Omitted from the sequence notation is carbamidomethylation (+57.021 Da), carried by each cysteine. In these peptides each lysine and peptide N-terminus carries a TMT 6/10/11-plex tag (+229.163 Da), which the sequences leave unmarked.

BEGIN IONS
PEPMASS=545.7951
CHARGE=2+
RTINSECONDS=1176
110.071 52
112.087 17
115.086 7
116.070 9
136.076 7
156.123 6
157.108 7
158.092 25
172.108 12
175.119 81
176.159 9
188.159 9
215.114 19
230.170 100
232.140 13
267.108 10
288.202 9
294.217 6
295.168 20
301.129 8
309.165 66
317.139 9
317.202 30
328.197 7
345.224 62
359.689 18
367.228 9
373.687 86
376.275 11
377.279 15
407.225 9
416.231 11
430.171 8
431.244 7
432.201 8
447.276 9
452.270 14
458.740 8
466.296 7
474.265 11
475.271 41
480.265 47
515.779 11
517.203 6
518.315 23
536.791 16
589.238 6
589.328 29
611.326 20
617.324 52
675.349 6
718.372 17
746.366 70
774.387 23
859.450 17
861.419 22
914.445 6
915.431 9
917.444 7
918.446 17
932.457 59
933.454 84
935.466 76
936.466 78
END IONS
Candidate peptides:
- SYHEIGR: 99%
Modifications: only the fixed ones | Theoretical neutral mass: 1089.5770 Da | Mass error: -1.2 ppm | Explained intensity: 54% | Protein: Electrogenic sodium bicarbonate cotransporter 1 (Slc4a4, O88343) | Taxon: Mus musculus | Order taken from the database: none
Peak annotations:
110.071: Imm-H
112.087: Imm-R-NH3
136.076: Imm-Y
157.108: y1-H2O+
158.092: y1-NH3+
175.119: y1+
215.114: y2-NH3+
230.170: cleaved tag
232.140: y2+
267.108: int(HE)
301.129: int(YH)
317.202: b1+
328.197: y3-NH3+
345.224: y3+
373.687: b4++
430.171: int(YHE)
452.270: a2+
458.740: b6++
474.265: y4+
480.265: b2+
536.791: precursor-H2O++
589.328: a3+
611.326: y5+
617.324: b3+
718.372: a4+
746.366: b4+
774.387: y6+
859.450: b5+

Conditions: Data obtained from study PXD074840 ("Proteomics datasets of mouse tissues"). Source organism: Mus musculus. The sample: strain: C57BL/6N; sex: male and female mixed in TMT set. Enzyme: trypsin. MS2 spectra: HCD, acquired on Orbitrap Exploris 240.